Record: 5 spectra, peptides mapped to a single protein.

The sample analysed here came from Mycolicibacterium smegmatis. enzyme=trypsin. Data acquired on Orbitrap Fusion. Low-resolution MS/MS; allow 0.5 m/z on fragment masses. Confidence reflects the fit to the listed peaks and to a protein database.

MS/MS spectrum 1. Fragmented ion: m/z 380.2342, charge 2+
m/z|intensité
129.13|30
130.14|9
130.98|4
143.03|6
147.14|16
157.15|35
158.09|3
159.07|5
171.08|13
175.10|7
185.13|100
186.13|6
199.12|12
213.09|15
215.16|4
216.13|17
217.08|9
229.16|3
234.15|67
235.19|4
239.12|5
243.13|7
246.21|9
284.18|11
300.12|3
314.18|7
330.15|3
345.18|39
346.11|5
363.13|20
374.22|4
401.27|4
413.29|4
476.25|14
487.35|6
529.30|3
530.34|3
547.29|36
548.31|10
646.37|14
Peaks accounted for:
| m/z | ion |
|---|---|
| 129.13 | y1-H2O |
| 147.14 | y1 |
| 185.13 | a2 |
| 213.09 | b2 |
| 216.13 | y2-H2O |
| 234.15 | y2 |
| 284.18 | b3 |
| 345.18 | y3-H2O |
| 363.13 | y3 |
| 476.25 | y4 |
| 529.30 | y5-H2O |
| 530.34 | y5-NH3 |
| 547.29 | y5 |
| 548.31 | y5 isotope |
| 646.37 | y6 |
Hits:
1) IVALESK 0.99

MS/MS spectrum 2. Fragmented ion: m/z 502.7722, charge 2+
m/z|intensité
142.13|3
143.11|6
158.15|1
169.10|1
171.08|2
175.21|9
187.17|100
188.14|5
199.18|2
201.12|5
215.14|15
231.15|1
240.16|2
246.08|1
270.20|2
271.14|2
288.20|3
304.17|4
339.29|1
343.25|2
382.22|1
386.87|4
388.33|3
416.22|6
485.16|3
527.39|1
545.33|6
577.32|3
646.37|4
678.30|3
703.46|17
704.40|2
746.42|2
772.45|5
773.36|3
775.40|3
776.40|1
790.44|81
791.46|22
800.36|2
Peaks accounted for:
| m/z | ion |
|---|---|
| 175.21 | y1 |
| 187.17 | a2 |
| 215.14 | b2 |
| 288.20 | y2 |
| 416.22 | y3 |
| 545.33 | y4 |
| 646.37 | y5 |
| 703.46 | y6 |
| 704.40 | y6 isotope |
| 772.45 | y7-H2O |
| 790.44 | y7 |
| 791.46 | y7 isotope |
Hits:
1) TLSGTEQIR 0.99

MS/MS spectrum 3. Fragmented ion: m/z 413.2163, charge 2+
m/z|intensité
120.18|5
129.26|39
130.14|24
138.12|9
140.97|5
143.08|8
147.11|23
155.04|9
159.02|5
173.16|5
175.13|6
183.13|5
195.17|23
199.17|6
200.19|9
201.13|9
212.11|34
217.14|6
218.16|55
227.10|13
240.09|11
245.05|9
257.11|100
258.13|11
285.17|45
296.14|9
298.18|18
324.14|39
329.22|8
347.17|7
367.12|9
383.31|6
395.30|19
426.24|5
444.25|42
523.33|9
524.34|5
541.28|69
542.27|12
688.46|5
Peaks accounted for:
| m/z | ion |
|---|---|
| 120.18 | imm. F |
| 147.11 | y1 |
| 200.19 | y2-H2O |
| 201.13 | y2-NH3 |
| 218.16 | y2 |
| 240.09 | b4++ |
| 257.11 | a2 |
| 285.17 | b2 |
| 329.22 | y3-H2O |
| 347.17 | y3 |
| 426.24 | y4-H2O |
| 444.25 | y4 |
| 523.33 | y5-H2O |
| 541.28 | y5 |
| 542.27 | y5 isotope |
| 688.46 | y6 |
Hits:
1) HFPPEAK 0.99

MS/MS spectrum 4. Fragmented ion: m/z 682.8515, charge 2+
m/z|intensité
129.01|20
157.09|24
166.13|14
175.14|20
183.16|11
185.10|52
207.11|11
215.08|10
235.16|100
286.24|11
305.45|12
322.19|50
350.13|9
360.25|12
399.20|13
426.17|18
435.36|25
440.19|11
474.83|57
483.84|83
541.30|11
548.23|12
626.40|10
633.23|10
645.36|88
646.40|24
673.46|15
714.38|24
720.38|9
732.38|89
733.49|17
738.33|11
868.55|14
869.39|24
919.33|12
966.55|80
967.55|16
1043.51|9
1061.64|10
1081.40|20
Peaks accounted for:
| m/z | ion |
|---|---|
| 157.09 | a2 or y1-H2O |
| 175.14 | y1 |
| 185.10 | b2 |
| 322.19 | y2 |
| 399.20 | b4 |
| 435.36 | y7++ |
| 474.83 | y8-H2O++ |
| 483.84 | y8++ |
| 541.30 | y9++ |
| 548.23 | y4 |
| 626.40 | y11++ |
| 633.23 | b6 |
| 645.36 | y5 |
| 646.40 | y5 isotope |
| 714.38 | y6-H2O |
| 720.38 | b7 |
| 732.38 | y6 |
| 733.49 | y6 isotope |
| 869.39 | y7 |
| 966.55 | y8 |
| 967.55 | y8 isotope |
| 1043.51 | b10 |
| 1081.40 | y9 |
Hits:
1) LAVDPHSPPEFR 0.99

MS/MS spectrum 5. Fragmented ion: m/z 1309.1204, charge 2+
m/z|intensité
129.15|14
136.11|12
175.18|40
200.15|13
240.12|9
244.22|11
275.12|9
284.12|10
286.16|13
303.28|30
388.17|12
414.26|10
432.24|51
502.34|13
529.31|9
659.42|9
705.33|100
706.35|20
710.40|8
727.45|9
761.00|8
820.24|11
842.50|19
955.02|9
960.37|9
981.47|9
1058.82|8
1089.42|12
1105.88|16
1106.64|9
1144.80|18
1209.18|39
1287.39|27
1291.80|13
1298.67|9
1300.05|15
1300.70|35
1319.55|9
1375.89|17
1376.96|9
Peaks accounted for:
| m/z | ion |
|---|---|
| 175.18 | y1 |
| 286.16 | y2-NH3 |
| 303.28 | y2 |
| 414.26 | y3-H2O |
| 432.24 | y3 |
| 529.31 | y4-H2O |
| 705.33 | y6 |
| 706.35 | y6 isotope |
| 710.40 | b6-NH3 |
| 727.45 | b6 |
| 820.24 | y7 |
| 842.50 | b7 |
| 1089.42 | y11-NH3 |
| 1144.80 | y22++ |
| 1209.18 | y23++ |
| 1298.67 | b11 |
| 1300.05 | prec-H2O++ |
| 1319.55 | y14 |
Hits:
1) AEEQIRDLITEAAASGAADGTDEQR 0.99

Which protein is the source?
PgPepO oligopeptidase Metallo peptidase MEROPS family M13 (MSMEI_0227, I7FCS2).

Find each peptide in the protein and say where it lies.
AEEQIRDLITEAAASGAADGTDEQR (64-88), IVALESK (208-214), TLSGTEQIR (320-328), HFPPEAK (354-360), LAVDPHSPPEFR (620-631).

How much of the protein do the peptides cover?
9% (60 of 666 residues).